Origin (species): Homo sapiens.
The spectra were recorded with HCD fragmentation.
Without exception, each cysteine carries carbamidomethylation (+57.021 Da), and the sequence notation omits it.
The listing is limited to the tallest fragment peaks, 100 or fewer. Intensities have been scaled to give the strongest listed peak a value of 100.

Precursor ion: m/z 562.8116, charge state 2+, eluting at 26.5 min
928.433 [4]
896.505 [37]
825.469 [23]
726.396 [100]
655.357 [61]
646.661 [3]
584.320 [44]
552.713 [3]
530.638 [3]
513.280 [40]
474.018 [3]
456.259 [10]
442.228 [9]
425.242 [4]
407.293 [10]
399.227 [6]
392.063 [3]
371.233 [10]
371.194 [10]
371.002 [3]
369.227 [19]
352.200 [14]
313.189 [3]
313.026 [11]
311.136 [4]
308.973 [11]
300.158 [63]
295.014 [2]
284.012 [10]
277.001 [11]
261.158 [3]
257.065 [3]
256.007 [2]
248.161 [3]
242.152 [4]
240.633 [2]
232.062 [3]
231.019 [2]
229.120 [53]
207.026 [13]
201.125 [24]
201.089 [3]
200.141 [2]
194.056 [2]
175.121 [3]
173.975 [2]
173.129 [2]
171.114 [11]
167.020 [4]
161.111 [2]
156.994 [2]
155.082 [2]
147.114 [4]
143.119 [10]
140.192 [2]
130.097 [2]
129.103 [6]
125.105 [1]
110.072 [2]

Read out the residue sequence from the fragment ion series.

Precursor m/z = 562.8116, charge = 2+, neutral mass = 1123.609 Da.

Start at 19.018 (water plus a proton) and follow the y series from the C-terminus:
y1 175.121: +156.103 = R
y3 369.227: +194.106 = perhaps P + P
y4 456.259: +87.032 = S
y5 513.280: +57.021 = G
y6 584.320: +71.040 = A
y7 655.357: +71.037 = A
y8 726.396: +71.039 = A
y9 825.469: +99.073 = V
y10 896.505: +71.036 = A
Delta (MH+ - last y): 228.11 = a gap, perhaps D + L/I, or E + V, or M + P

b series, reading in from the N-terminus, initial value a proton (1.007):
b2 229.120: +228.113 = a gap, perhaps D + L/I, or E + V, or M + P
b3 300.158: +71.038 = A
b4 399.227: +99.069 = V

So far the sequence reads [228.113]AVAAAGS[194.106]R, with masses in place of the unread parts.

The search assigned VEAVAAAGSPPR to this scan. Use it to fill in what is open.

228.113 Da is VE, whose residues add up to 228.111.
194.106 Da is PP, whose residues add up to 194.106.
Calculated mass 1123.599 Da; observed 1123.609 Da.

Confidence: firm
Peaks accounted for:
175.121 y1
369.227 y3
456.259 y4
513.280 y5
584.320 y6
655.357 y7
726.396 y8
825.469 y9
896.505 y10
229.120 b2
300.158 b3
399.227 b4
352.200 y3-NH3
201.125 a2
371.233 a4
143.119 internal AV-CO
171.114 internal AV
201.089 internal EA
242.152 internal AVA
313.189 internal AVAA
371.194 internal EAVA